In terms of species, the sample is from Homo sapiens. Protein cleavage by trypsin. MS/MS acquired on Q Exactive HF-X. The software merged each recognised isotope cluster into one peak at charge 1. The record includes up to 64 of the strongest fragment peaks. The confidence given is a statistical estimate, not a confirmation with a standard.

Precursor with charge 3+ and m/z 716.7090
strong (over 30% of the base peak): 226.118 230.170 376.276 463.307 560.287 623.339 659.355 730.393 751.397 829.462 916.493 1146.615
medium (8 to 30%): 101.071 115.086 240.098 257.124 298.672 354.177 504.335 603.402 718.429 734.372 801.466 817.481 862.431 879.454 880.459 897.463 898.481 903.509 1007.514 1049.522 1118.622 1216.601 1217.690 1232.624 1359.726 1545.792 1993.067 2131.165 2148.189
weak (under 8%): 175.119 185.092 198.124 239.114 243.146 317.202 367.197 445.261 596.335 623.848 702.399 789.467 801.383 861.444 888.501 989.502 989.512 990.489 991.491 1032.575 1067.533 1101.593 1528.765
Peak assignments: 376.276: y1 +K(+229.16); 463.307: y2 +S; 623.339: y3 +C(+57.02); 751.397: y4 +Q; 879.454: y5 +Q; 1007.514: y6 +Q; 1232.624: y8 +PQ; 317.202: b1 +(+229.16)-S; 445.261: b2 +Q; 560.287: b3 +D; 659.355: b4 +V; 730.393: b5 +A; 829.462: b6 +V; 916.493: b7 +S; 734.372: y4-17; 367.197: y4-18(2+); 861.444: y5-18; 862.431: y5-17; 989.502: y6-18; 990.489: y6-17; 898.481: b7-18; 702.399: a5; 801.466: a6; 888.501: a7; 185.092: internal-SP; 198.124: internal-PQ-28; 226.118: internal-PQ; 257.124: internal-QQ; 354.177: internal-PQQ; 101.071: imm. Q; 230.170: intact tag; 991.491: y6-17 iso1
Best match: (+229.16)-SQDVAVSPQQQQC(+57.02)SK(+229.16)
Probability correct: 0.99
Modified residues: a TMT 6/10/11-plex tag on the N-terminus, carbamidomethylation on C13 and a TMT 6/10/11-plex tag on K15 | Calculated mass: 2147.1047 Da | Precursor error: +0.2 ppm | Matched intensity: 68% | Bond coverage: 13 of 14 | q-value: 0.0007 | From protein: Enhancer of mRNA-decapping protein 3 (EDC3, Q96F86) | Neutral mass: 2147.105 Da